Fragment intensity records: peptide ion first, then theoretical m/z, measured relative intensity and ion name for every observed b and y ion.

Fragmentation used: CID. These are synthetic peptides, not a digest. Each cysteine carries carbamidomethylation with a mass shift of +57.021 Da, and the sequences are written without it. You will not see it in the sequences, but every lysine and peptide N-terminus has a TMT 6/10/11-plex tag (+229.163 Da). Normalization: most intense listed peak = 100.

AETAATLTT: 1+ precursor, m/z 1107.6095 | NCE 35
430.250 Th, 15 "b2"
531.298 Th, 23 "b3"
602.335 Th, 45 "b4"
673.372 Th, 71 "b5"
774.419 Th, 92 "b6"
887.504 Th, 94 "b7"
988.551 Th, 100 "b8"

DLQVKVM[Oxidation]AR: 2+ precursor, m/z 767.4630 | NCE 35
246.156 Th, 2 "y2"
345.197 Th, 12 "b1"
393.191 Th, 2 "y3"
458.281 Th, 5 "b2"
492.260 Th, 2 "y4"
571.371 Th, 3 "b6++"
586.340 Th, 9 "b3"
595.368 Th, 100 "y8++"
644.889 Th, 2 "b7++"
680.407 Th, 5 "b8++"
685.408 Th, 5 "b4"
849.518 Th, 4 "y5"
948.586 Th, 4 "y6"
1042.666 Th, 4 "b5"
1076.645 Th, 4 "y7"
1141.734 Th, 3 "b6"
1189.729 Th, 7 "y8"
1359.807 Th, 7 "b8"

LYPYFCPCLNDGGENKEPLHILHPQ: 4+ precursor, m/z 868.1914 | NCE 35
244.129 Th, 1 "y2"
248.810 Th, 2 "y6+++"
343.254 Th, 4 "b1"
372.711 Th, 1 "y6++"
381.188 Th, 1 "y3"
429.253 Th, 1 "y7++"
477.780 Th, 4 "y8++"
494.272 Th, 4 "y4"
506.318 Th, 10 "b2"
542.301 Th, 3 "y9++"
561.984 Th, 1 "y12+++"
580.991 Th, 1 "y13+++"
603.370 Th, 4 "b3"
607.356 Th, 3 "y5"
638.341 Th, 4 "y15+++"
676.355 Th, 3 "y16+++"
714.050 Th, 6 "y17+++"
720.930 Th, 4 "y10++"
744.415 Th, 8 "y6"
766.434 Th, 36 "b4"
767.393 Th, 16 "y18+++"
777.951 Th, 13 "y11++"
799.744 Th, 5 "y19+++"
842.473 Th, 10 "y12++"
853.088 Th, 25 "y20+++"
857.499 Th, 4 "y7"
899.494 Th, 13 "y14++"
902.111 Th, 7 "y21+++"
913.502 Th, 33 "b5"
954.552 Th, 9 "y8"
956.465 Th, 2 "y22+++"
957.008 Th, 13 "y15++"
988.816 Th, 4 "y23+++"
992.831 Th, 9 "b21+++"
1014.029 Th, 24 "y16++"
1030.526 Th, 10 "b22+++"
1043.170 Th, 6 "y24+++"
1070.571 Th, 10 "y17++"
1073.533 Th, 46 "b6"
1076.212 Th, 22 "b23+++"
1083.595 Th, 4 "y9"
1108.563 Th, 3 "b24+++"
1170.586 Th, 3 "b7"
1194.082 Th, 2 "b16++"
1199.113 Th, 100 "y19++"
1258.603 Th, 6 "b17++"
1279.128 Th, 9 "y20++"
1330.616 Th, 2 "b8"
1352.662 Th, 2 "y21++"
1363.672 Th, 2 "b19++"
1443.700 Th, 2 "b9"
1488.743 Th, 2 "b21++"
1672.770 Th, 2 "b11"